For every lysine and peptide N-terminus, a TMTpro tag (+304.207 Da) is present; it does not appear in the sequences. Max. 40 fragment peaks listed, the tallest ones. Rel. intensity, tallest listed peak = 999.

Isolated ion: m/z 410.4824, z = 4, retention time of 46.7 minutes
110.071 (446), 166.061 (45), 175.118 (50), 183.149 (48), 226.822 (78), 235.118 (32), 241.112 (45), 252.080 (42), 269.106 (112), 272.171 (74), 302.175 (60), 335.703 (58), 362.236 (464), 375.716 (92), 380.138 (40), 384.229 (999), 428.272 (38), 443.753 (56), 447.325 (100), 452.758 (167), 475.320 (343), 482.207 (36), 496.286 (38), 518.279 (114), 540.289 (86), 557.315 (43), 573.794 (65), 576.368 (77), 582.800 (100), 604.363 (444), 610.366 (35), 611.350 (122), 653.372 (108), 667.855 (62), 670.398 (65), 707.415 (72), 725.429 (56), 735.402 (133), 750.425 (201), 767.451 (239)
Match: GLEMHPLERPR (confidence 0.99)
Calculated mass: 1637.8996 Da
Mass error: +0.5 ppm
Share of listed intensity explained: 88%
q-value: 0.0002
Neutral mass: 1637.900 Da
Residues the ladder does not order: none
Fragment assignments: y1 at 175.12, y2 at 272.17, y3 at 428.27, y4 at 557.32, y5 at 670.40, y5++ at 335.70, y6 at 767.45, y6++ at 384.23, y7++ at 452.76, y7+++ at 302.18, y8++ at 518.28, y9++ at 582.80, b1 at 362.24, b2 at 475.32, b3 at 604.36, b4 at 735.40, y4-NH3 at 540.29, y5-NH3 at 653.37, y6-NH3 at 750.43, y6-NH3++ at 375.72, y7-H2O++ at 443.75, y9-H2O++ at 573.79, a2 at 447.33, a3 at 576.37, int(HP) at 235.12, int(MH-CO) at 241.11, int(MH) at 269.11, int(PLER) at 496.29, H immonium at 110.07

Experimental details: Proteins were proteolysed with trypsin. Spectra were acquired on Orbitrap Fusion Lumos.